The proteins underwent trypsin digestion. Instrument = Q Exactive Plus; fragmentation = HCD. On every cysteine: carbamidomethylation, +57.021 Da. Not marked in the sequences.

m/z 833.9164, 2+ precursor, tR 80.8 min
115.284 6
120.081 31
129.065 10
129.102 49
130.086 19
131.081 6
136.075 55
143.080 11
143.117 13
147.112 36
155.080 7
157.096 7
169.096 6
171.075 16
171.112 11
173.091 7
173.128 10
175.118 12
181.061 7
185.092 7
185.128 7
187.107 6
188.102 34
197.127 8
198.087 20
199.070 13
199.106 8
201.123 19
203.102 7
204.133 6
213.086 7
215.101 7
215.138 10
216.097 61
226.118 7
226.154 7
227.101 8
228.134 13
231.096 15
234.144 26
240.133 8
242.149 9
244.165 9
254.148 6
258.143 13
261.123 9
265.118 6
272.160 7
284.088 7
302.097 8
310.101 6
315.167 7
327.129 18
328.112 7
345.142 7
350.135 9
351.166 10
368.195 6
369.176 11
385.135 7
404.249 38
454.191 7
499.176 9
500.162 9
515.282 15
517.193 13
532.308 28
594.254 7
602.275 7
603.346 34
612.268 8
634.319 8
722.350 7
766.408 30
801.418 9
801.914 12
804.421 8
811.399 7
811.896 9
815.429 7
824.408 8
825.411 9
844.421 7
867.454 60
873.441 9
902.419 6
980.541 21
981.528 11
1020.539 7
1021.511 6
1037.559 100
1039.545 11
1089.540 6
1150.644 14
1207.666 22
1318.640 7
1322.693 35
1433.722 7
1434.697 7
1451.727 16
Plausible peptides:
1) NTEDGIGLTYAQGLSK 99%
Modifications: none
Elemental formula: C71H115N19O27
Theoretical neutral mass: 1665.8210 Da
Error: -1.6 ppm
Share of listed intensity explained: 70%
Order not shown by the fragments: N1-T2, G13-L14
Peak annotations: y1-H2O (129.102); y1-NH3 (130.086); Y immonium (136.075); int(GI-CO) (143.117); y1 (147.112); int(GI) (171.112); int(LS-CO) (173.128); a2 (188.102); int(LT-H2O) (197.127); b2-H2O (198.087); b2-NH3 (199.070); int(LS) (201.123); int(TE-CO) (203.102); int(TE-H2O) (213.086); int(LT) (215.138); b2 (216.097); int(GIG) (228.134); int(TE) (231.096); y2 (234.144); int(GLS-H2O) (240.133); int(GLT-H2O) (254.148); int(GLS) (258.143); int(TY) (265.118); int(GLT) (272.160); int(EDG-H2O) (284.088); int(EDG) (302.097); b3-H2O (327.129); b3-NH3 (328.112); b3 (345.142); y4 (404.249); b5-H2O (499.176); b5-NH3 (500.162); y5-NH3 (515.282); b5 (517.193); y5 (532.308); y6 (603.346); b6-H2O (612.268); y7 (766.408); prec-NH3++ (825.411); y8 (867.454); y9 (980.541); y10-NH3 (1020.539); y10 (1037.559); y11 (1150.644); y12 (1207.666); y13 (1322.693); y14-H2O (1433.722); y14-NH3 (1434.697); y14 (1451.727)